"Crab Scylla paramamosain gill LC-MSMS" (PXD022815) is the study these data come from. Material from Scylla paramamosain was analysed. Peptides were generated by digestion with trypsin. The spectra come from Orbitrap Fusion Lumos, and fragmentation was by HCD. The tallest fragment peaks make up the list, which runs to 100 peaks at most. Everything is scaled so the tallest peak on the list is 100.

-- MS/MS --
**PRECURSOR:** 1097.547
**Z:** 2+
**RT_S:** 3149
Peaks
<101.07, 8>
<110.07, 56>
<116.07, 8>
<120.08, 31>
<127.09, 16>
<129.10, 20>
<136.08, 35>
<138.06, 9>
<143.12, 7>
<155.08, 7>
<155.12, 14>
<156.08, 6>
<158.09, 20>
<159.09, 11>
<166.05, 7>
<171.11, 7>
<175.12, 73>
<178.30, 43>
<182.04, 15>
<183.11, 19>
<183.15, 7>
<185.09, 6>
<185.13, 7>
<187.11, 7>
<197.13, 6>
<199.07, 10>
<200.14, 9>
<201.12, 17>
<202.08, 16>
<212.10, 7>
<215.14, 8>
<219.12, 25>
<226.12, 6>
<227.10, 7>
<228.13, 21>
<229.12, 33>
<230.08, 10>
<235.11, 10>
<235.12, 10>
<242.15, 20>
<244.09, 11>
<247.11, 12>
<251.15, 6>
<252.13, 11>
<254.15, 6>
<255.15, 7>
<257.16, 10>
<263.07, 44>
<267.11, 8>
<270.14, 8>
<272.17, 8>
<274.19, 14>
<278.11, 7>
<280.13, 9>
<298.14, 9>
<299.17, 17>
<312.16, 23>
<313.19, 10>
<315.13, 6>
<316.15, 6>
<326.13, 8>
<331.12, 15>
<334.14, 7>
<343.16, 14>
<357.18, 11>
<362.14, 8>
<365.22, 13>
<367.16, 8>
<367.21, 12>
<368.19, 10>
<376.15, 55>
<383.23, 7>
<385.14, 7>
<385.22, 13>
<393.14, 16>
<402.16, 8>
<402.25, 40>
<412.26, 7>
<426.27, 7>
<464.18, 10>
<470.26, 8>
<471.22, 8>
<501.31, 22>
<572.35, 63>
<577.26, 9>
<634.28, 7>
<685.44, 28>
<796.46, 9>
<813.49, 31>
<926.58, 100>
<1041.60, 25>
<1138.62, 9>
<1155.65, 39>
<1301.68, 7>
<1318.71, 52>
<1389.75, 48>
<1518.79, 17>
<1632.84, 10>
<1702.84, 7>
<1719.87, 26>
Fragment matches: y8 = 926.58, y1 = 175.12, y5 = 572.35, b3 = 376.15, y11 = 1318.71, y12 = 1389.75, DM[+15.9949] internal = 263.07, y3 = 402.25, y10 = 1155.65, Y immonium = 136.08, b2 = 229.12, y7 = 813.49, y6 = 685.44, y15 = 1719.87, y9 = 1041.60, M[+15.9949]V-CO internal = 219.12, b3-CH4SO = 312.16, y4 = 501.31, VQ internal = 228.13, y1-NH3 = 158.09, LQ internal = 242.15, y13 = 1518.79, AVQ internal = 299.17, a2 = 201.12, SN internal = 202.08, YND internal = 393.14, SNE internal = 331.12, y2 = 274.19, NDL internal = 343.16, y3-NH3 = 385.22, M[+15.9949]V internal = 247.11, NE internal = 244.09, DLQ internal = 357.18, y14 = 1632.84, ND internal = 230.08, AYND internal = 464.18, y2-NH3 = 257.16, AY internal = 235.11, QIA internal = 313.19, y10-NH3 = 1138.62, y7-NH3 = 796.46, VQ-CO internal = 200.14, DM[+15.9949]V internal = 362.14, DLQI internal = 470.26, SNEA internal = 402.16, NDLQ internal = 471.22, Q immonium = 101.07, y15-NH3 = 1702.84, QIAV internal = 412.26, AV-CO internal = 143.12, YN internal = 278.11, M[+15.9949]VS internal = 334.14, AV internal = 171.11, y11-NH3 = 1301.68, IA internal = 185.13, VS internal = 187.11, LQIA internal = 426.27, NEA internal = 315.13
Match: LDM[+15.9949]VSNEAYNDLQIAVQVR
Assignment confidence: confident, 99%
Competing matches: nothing close
Modified residues: oxidation on M3
Formula: C93H152N26O33S
Calculated mass: 2193.0736 Da
Intensity explained: 71%
Bond coverage: 17 of 18
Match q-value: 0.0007
Neutral mass: 2193.079 Da
Residues whose order the peaks leave open: L1-D2